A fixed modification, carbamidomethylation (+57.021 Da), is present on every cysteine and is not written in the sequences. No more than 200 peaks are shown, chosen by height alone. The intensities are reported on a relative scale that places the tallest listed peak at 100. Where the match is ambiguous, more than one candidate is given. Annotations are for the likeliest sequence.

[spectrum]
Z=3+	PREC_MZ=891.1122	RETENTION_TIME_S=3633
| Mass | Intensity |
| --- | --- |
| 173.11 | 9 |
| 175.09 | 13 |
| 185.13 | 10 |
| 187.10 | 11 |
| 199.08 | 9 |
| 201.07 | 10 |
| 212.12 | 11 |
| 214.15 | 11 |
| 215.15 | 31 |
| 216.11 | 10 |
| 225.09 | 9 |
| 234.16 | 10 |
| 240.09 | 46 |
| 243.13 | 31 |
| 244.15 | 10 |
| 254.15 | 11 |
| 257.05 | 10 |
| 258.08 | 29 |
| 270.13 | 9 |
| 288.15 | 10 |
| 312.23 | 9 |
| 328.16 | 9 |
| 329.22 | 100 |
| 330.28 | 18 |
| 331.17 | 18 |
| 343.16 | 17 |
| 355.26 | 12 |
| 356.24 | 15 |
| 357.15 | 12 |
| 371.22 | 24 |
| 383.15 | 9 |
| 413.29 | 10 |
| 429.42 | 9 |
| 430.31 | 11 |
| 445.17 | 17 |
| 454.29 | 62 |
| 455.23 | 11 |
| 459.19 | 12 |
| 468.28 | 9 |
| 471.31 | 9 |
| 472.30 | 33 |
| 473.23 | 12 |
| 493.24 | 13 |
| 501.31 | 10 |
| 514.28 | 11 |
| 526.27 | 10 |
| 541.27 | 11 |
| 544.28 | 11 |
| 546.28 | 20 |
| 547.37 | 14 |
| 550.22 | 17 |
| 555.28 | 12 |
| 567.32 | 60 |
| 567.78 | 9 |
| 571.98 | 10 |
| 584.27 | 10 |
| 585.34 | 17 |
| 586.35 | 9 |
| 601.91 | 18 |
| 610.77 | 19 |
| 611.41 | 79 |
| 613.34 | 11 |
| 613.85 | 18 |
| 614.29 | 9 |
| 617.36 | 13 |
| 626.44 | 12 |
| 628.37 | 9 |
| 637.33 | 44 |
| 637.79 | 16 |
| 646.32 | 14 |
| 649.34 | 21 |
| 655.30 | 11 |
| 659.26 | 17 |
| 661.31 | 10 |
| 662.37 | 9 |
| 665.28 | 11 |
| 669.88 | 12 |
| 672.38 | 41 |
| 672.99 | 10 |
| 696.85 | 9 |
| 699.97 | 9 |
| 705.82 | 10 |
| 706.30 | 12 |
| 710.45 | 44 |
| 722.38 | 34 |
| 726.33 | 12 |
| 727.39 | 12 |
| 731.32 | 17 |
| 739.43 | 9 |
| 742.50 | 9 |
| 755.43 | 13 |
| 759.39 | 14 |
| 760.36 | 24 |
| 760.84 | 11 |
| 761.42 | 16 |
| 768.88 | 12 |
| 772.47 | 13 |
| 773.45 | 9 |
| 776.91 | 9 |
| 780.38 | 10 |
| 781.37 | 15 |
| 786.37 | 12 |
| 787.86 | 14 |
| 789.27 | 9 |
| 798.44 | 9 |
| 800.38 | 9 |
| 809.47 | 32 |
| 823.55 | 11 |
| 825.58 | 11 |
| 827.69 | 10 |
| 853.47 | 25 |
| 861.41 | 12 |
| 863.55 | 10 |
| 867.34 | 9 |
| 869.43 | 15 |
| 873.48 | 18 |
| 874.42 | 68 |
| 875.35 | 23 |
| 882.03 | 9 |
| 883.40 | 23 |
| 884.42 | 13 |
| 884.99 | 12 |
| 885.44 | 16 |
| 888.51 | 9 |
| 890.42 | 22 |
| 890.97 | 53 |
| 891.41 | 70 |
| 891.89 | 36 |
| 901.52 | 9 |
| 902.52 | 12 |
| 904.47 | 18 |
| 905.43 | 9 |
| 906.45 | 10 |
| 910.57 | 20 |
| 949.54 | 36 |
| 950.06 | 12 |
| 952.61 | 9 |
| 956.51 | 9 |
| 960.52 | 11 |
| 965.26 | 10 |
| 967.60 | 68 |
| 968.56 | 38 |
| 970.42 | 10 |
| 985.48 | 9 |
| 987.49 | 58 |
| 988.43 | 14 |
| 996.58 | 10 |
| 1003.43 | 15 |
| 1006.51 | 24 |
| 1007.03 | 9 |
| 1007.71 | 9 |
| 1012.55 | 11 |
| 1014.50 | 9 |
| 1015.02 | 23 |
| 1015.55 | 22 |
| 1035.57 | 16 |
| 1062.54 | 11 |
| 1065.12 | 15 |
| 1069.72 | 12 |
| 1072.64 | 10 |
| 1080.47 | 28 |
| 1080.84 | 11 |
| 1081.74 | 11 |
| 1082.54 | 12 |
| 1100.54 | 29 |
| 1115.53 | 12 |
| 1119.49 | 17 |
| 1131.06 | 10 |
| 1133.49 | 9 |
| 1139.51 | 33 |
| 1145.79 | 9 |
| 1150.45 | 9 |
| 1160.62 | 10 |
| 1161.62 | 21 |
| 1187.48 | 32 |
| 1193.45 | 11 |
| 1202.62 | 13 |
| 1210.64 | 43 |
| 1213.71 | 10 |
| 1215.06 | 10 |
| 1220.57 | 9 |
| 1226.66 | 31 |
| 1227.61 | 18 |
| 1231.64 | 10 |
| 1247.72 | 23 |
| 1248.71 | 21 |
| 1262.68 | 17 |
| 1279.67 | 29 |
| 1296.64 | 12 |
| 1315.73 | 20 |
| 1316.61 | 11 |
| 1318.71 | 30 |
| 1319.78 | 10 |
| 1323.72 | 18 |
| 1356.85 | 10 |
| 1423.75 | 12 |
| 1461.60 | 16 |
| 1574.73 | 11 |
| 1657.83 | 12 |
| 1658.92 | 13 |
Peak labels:
- 175.09: y1+
- 329.22: y3+
- 501.31: y5+
- 759.39: y8+
- 874.42: y9+
- 987.49: y10+
- 1100.54: y11+
- 1187.48: y12+
- 1315.73: y13+
- 1657.83: y16+
- 258.08: b2+
- 371.22: b3+
- 472.30: b4+
- 585.34: b5+
- 800.38: b7+
- 901.52: b8+
- 1014.50: b9+
- 214.15: y2-H2O+
- 215.15: y2-NH3+
- 312.23: y3-NH3+
- 970.42: y10-NH3+
- 1082.54: y11-H2O+
- 240.09: b2-H2O+
- 454.29: b4-H2O+
- 567.32: b5-H2O+
- 996.58: b9-H2O+
- 655.30: y7-NH3+ or b6-NH3+
- 672.38: y7+ or b6+
- 473.23: b4+ isotope
- 586.35: b5+ isotope
- 875.35: y9+ isotope
- 988.43: y10+ isotope
- 1316.61: y13+ isotope
- 1658.92: y16+ isotope
Hits:
1) [Acetyl]-SQLTLSQTIENVQSLIDSGNGDPGR (0.99)
Calculated monoisotopic mass: 2670.3097 Da; Precursor error: +1.9 ppm; Cleavages seen: 16 of 24; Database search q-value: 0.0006; From protein: Chromosome segregation ATPase-like protein (Nmar_0754, A9A4G1); Position in protein: 2-26; Protein's organism: Nitrosopumilus maritimus; Observed mass: 2670.315 Da; Stretches of unproven order: S1-Q2, S6-Q7, E10-V12, S18-N20, G21-D22, P23-G24

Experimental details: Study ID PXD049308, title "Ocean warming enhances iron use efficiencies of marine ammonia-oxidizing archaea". Sample organism: Nitrosopumilus maritimus SCM1. Proteolysis was carried out with trypsin. MS used: Orbitrap Fusion. Fragments were measured at unit resolution, so match them within 0.5 m/z.